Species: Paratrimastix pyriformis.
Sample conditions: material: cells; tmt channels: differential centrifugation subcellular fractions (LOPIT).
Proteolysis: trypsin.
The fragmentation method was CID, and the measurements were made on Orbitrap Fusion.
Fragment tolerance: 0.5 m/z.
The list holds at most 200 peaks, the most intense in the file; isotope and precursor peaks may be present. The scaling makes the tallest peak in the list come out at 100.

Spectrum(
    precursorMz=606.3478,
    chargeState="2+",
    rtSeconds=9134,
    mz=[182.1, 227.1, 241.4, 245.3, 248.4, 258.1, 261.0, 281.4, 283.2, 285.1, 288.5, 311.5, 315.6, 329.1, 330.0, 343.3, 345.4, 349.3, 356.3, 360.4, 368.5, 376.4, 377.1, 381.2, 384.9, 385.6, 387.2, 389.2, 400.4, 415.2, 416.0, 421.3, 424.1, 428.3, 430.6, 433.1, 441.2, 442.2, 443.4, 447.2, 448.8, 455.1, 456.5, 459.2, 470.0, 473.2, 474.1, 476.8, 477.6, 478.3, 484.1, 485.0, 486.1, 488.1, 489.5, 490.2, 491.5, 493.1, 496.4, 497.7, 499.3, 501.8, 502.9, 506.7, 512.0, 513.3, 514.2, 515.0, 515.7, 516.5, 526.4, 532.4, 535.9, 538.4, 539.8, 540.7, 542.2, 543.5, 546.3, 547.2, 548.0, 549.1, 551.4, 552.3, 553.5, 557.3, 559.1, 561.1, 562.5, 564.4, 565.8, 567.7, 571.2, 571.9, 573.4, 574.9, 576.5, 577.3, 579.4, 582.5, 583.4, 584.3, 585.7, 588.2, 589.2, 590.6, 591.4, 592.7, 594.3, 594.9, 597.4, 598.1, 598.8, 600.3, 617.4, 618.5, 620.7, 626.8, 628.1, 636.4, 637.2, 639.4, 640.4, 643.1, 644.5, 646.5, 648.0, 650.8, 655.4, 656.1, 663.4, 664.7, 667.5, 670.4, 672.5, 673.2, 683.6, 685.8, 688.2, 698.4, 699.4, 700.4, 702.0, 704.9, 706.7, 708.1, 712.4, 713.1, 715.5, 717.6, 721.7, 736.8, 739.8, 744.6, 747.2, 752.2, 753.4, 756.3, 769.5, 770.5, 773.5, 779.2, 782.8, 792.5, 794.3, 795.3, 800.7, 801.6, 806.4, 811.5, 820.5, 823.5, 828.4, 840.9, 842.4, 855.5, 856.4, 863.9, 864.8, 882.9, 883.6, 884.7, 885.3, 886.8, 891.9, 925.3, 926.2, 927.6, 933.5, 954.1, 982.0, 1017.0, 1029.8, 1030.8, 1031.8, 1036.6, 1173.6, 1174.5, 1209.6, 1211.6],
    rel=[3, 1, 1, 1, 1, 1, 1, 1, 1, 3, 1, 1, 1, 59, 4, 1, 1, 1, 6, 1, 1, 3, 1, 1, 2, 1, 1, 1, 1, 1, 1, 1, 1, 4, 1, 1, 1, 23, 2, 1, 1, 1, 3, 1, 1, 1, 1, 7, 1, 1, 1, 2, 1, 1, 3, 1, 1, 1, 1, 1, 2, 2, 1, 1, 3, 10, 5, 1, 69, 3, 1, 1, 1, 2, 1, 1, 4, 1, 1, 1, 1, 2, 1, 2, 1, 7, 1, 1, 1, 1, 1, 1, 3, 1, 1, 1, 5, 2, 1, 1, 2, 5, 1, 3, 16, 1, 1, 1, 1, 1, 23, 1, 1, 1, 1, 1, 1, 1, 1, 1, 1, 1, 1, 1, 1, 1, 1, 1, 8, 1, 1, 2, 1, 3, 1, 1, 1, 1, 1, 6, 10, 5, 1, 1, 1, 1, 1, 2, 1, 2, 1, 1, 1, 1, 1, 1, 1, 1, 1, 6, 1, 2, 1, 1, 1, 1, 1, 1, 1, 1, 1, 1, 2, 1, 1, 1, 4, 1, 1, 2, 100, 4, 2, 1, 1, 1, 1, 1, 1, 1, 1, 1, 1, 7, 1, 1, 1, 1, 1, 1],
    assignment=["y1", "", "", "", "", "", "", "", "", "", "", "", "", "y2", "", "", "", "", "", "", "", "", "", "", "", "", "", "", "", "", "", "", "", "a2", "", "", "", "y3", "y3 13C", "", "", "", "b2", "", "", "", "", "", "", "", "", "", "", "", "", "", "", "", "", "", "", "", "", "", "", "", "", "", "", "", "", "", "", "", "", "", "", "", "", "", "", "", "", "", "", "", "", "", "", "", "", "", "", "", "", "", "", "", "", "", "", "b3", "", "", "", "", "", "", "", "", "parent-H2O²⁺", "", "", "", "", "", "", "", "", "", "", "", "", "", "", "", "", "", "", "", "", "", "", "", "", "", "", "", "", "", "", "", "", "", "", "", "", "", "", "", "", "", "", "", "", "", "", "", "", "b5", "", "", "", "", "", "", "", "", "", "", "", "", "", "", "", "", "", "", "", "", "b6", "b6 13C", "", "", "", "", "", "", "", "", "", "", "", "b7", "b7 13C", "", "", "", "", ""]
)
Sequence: [TMT6plex]-LLQEGIFY - 99%
Modifications: a TMT 6/10/11-plex tag on the N-terminus; Precursor mass error: +0.8 ppm; Bonds covered: 5 of 7; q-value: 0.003; From protein: S-adenosyl-L-methionine-dependent methyltransferases superfamily protein (PAPYR_4433, A0ABQ8UN05); Taxon: Paratrimastix pyriformis; Precursor neutral mass: 1210.681 Da; Order not shown by the fragments: L1-L2, E4-G5